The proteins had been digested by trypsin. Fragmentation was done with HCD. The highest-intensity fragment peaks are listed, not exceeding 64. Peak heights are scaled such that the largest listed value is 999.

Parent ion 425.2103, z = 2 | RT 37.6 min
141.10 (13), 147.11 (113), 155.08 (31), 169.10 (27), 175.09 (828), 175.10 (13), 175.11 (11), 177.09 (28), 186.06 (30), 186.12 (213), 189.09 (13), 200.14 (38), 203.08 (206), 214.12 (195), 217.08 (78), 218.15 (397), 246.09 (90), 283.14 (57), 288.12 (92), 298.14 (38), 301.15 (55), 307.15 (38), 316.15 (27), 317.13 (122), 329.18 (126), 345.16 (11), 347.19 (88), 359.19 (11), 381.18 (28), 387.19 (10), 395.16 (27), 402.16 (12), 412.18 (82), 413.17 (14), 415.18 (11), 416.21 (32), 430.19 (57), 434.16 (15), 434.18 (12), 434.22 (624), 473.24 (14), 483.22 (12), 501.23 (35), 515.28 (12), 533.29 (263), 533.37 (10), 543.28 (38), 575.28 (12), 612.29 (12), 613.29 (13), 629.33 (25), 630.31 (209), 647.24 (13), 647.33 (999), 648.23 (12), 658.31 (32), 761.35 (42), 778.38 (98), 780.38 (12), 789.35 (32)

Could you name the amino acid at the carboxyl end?
Lysine [K].

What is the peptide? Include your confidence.
AMNVSEAK, probability 99%

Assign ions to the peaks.
147.11 = y(1), 218.15 = y(2), 347.19 = y(3), 434.22 = y(4), 533.29 = y(5), 647.33 = y(6), 778.38 = y(7), 203.08 = b(2), 317.13 = b(3), 200.14 = y(2)-H2O, 329.18 = y(3)-H2O, 416.21 = y(4)-H2O, 515.28 = y(5)-H2O, 629.33 = y(6)-H2O, 630.31 = y(6)-NH3, 761.35 = y(7)-NH3, 381.18 = y(7)-NH3^2+, 175.09 = a(2), 186.12 = internal-NV-CO, 189.09 = internal-SE-CO, 214.12 = internal-NV, 217.08 = internal-SE, 246.09 = internal-MN, 283.14 = internal-NVS-H2O, 288.12 = internal-SEA, 298.14 = internal-VSE-H2O, 301.15 = internal-NVS, 316.15 = internal-VSE, 345.16 = internal-MNV, 387.19 = internal-VSEA, 430.19 = internal-NVSE